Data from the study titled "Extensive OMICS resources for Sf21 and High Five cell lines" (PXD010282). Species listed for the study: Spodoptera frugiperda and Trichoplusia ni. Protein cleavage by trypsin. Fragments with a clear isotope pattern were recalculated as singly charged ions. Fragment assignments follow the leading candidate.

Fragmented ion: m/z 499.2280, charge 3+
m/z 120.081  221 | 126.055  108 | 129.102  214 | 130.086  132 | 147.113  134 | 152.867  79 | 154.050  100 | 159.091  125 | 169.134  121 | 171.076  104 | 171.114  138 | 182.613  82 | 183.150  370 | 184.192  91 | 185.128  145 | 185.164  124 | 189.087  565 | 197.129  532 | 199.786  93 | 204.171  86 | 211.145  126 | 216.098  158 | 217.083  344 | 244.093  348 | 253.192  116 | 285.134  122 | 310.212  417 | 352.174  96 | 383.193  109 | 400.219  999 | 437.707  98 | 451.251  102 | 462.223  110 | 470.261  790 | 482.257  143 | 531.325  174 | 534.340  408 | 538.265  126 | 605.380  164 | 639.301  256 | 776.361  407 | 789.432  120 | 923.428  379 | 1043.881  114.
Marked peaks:
a(2)	189.087
y(6)	776.361
y(7)	923.428
b(2)	217.083
y(5)	639.301
immonium F	120.081
y(1)-18	129.102
y(1)	147.113
y(1)-17	130.086
y(7)^2	462.223
Rank 1: SENELFHFETDK [90%]
Molecular formula: C66H94N16O24 | Precursor error: -0.3 ppm | Backbone bonds with an ion: 5 of 11 | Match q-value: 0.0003 | Order taken from the database: S1-E2, N3-L5, F8-D11